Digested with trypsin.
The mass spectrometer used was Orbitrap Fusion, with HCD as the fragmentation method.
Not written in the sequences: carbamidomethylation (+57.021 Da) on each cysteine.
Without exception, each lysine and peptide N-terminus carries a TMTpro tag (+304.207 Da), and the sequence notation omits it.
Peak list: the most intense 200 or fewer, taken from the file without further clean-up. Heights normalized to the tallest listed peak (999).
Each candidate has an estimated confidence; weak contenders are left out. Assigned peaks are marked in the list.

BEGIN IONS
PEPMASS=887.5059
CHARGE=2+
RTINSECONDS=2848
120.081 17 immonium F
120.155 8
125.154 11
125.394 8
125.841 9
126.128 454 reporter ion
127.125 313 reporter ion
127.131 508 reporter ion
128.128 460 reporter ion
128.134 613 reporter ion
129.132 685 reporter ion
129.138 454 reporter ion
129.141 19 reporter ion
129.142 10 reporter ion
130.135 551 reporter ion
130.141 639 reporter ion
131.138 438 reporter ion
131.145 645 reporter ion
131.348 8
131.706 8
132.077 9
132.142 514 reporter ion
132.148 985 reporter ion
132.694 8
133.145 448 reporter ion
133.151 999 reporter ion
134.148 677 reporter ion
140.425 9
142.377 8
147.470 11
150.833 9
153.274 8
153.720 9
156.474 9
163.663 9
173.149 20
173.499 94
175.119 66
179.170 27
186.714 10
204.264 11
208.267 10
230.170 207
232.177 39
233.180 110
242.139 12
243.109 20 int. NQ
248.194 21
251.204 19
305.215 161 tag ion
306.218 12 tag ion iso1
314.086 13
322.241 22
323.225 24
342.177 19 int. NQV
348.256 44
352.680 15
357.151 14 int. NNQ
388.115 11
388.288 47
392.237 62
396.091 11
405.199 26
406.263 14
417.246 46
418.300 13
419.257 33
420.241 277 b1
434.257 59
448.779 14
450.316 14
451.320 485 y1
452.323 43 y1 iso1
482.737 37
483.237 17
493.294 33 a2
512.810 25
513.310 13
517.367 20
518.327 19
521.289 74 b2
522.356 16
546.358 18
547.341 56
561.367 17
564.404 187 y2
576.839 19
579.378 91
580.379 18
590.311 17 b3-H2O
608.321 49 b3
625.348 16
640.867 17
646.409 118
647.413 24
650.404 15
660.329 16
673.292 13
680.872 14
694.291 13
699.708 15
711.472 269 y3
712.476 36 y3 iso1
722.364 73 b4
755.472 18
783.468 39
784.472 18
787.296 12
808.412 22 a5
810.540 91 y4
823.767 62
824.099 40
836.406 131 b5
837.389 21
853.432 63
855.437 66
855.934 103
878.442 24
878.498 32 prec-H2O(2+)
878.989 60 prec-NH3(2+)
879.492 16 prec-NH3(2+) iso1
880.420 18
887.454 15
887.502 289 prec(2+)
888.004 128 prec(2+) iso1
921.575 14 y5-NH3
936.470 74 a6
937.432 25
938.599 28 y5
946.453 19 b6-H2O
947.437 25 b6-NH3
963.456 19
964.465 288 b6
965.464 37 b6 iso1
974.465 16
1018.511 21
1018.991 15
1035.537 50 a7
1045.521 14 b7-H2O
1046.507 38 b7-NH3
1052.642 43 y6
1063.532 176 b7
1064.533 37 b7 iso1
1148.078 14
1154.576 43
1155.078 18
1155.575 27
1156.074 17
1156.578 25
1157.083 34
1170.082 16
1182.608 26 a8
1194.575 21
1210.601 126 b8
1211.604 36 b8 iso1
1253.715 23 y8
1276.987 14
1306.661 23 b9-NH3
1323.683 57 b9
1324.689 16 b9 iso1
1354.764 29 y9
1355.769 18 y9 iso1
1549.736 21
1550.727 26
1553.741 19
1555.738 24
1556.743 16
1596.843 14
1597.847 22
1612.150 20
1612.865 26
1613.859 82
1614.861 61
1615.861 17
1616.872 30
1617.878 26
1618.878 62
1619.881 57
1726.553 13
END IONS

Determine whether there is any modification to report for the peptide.
None to report.

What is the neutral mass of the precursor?
A neutral mass of 1772.997 Da follows from (m/z − 1.00728) × 2.

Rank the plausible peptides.
DTSNNQVFLK
Estimated confidence: secure, 99%

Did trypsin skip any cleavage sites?
None were missed.